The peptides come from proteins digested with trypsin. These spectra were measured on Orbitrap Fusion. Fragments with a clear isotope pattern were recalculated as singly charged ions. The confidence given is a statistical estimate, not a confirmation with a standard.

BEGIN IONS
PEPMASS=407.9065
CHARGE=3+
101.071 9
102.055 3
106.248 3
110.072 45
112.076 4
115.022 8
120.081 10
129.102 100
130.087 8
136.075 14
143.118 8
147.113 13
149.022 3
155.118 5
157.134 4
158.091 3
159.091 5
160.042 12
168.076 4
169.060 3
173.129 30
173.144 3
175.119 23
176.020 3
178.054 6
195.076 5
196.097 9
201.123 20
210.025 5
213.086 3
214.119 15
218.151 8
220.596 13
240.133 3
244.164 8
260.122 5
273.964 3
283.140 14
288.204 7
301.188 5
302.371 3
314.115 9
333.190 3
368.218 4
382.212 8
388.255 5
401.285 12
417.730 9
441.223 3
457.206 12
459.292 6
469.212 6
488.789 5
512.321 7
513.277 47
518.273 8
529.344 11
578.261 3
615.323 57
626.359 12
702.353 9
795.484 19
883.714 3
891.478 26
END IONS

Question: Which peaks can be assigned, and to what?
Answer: 218.151 is y2 +KA | 388.255 is y4 +GI | 459.292 is y5 +A | 513.277 is b4 | 626.359 is b5 +L | 382.212 is b6^2 +H | 417.730 is b7^2 +A | 891.478 is b8 +G | 201.123 is y2-NH3 | 101.071 is imm. Q | 110.072 is imm. H

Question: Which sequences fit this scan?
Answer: RLQDLHAGIKA
How sure: 0.99

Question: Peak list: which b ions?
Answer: b4, b5, b6, b7 and b8.

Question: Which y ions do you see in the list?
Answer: y2, y4 and y5.

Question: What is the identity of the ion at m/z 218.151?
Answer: mz=218.151; ion=y2; description=the last 2 residues (KA), charge 1+

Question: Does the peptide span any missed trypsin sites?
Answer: No cut occurred after R1 and K10, so the count is 2.